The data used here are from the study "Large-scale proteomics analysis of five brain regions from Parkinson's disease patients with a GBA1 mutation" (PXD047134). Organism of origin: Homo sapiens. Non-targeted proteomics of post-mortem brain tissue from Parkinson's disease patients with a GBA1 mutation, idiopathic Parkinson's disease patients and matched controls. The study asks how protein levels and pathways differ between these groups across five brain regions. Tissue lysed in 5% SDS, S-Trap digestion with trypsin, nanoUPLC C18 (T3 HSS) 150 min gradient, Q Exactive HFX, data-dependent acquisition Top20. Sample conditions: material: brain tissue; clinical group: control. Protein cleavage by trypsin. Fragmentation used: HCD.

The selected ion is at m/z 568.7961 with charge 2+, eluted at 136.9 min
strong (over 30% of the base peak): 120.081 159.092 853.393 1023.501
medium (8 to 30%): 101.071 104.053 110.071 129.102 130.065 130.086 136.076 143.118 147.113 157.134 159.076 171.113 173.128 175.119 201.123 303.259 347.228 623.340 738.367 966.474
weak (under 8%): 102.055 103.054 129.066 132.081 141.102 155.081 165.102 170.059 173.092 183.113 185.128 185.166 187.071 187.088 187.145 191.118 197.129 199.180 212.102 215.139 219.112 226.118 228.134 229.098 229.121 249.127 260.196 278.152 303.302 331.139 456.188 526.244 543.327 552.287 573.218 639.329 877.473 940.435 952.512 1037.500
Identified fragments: y1 (147.113), y2 (260.196), y3 (347.228), y5 (623.340), y6 (738.367), y7 (853.393), y8 (966.474), y9 (1023.501), b2 (171.113), y1-H2O (129.102), y1-NH3 (130.086), a2 (143.118), int. SL-CO (173.128), int. SL-H2O (183.113), int. SL (201.123), imm(E) (102.055), imm(F) (120.081)
Putative peptide: LGLDDFESLK
Certainty: firm
Other possibilities: none found
Modifications: none
Molecular formula: C51H81N11O18
Monoisotopic mass: 1135.5761 Da
Cleavages seen: 8 of 9
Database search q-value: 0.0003
Source protein: Serine/threonine-protein kinase 38-like (STK38L, Q9Y2H1)
Observed mass: 1135.578 Da
Stretches of unproven order: F6-E7